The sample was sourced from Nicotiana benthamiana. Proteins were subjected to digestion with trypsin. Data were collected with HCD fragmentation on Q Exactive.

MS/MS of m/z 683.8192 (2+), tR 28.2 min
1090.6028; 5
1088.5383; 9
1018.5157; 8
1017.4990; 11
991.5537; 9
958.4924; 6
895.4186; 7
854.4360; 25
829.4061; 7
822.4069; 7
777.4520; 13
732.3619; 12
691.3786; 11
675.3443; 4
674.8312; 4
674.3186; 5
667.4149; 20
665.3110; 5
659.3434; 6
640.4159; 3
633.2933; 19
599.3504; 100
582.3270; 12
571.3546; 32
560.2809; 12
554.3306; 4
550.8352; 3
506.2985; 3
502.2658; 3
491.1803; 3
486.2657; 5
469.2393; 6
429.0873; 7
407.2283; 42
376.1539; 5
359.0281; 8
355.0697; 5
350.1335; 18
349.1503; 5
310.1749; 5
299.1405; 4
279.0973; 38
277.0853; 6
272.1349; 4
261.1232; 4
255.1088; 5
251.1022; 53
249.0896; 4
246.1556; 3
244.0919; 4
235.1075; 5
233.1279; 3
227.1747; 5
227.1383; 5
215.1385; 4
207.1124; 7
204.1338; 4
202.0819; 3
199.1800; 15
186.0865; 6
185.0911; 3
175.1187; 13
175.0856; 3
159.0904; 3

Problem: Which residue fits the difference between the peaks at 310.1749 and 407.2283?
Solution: Difference 97.0534, in line with proline (P) (residue mass 97.0528).

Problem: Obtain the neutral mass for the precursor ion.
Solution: Using (m/z − 1.00728) × 2, the mass is 1365.624 Da.

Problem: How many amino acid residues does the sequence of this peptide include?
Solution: 11 residues.

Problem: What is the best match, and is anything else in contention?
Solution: DYAYYANVPYK
Estimated confidence: very strong
Also possible: none in contention

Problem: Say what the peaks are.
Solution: [(310.1749, "y2"), (407.2283, "y3"), (506.2985, "y4"), (691.3786, "y6"), (854.4360, "y7"), (1017.4990, "y8"), (1088.5383, "y9"), (279.0973, "b2"), (350.1335, "b3"), (251.1022, "a2"), (349.1503, "YAN internal")]

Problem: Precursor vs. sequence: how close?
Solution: Calculation gives m/z 683.8193, hence an error of -0.2 ppm.

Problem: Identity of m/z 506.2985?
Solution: The ion y4 gives the peak at m/z 506.2985; it corresponds to the last 4 residues (VPYK), charge 1+.